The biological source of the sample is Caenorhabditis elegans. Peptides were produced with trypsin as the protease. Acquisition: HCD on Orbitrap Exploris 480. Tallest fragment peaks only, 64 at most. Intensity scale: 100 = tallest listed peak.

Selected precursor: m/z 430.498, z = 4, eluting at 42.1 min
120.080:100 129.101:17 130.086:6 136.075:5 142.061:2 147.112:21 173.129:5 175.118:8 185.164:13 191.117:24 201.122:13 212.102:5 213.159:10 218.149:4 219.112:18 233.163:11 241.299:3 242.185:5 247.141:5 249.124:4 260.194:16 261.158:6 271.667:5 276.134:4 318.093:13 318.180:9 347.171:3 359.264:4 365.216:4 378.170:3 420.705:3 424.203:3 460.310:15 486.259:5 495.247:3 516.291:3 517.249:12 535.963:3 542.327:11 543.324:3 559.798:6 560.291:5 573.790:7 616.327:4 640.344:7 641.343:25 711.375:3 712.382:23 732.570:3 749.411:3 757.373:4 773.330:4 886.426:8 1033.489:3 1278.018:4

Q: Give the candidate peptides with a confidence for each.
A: LFEDKREDLITVLK, 0.99

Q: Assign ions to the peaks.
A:
* 120.080 = imm(F)
* 147.112 = y1
* 129.101 = y1-H2O
* 260.194 = y2
* 460.310 = y4
* 185.164 = int. VL-CO
* 201.122 = int. TV
* 517.249 = b8²⁺
* 233.163 = a2
* 213.159 = int. VL
* 573.790 = b9²⁺
* 130.086 = y1-NH3
* 261.158 = b2
* 173.129 = int. TV-CO
* 242.185 = y2-H2O
* 359.264 = y3
* 1033.489 = b8
* 535.963 = y13³⁺

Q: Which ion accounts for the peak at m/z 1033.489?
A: The signal at m/z 1033.489 is annotated b8: the first 8 residues (LFEDKRED), charge 1+.

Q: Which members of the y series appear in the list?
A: y1, y2, y3, y4 and y13.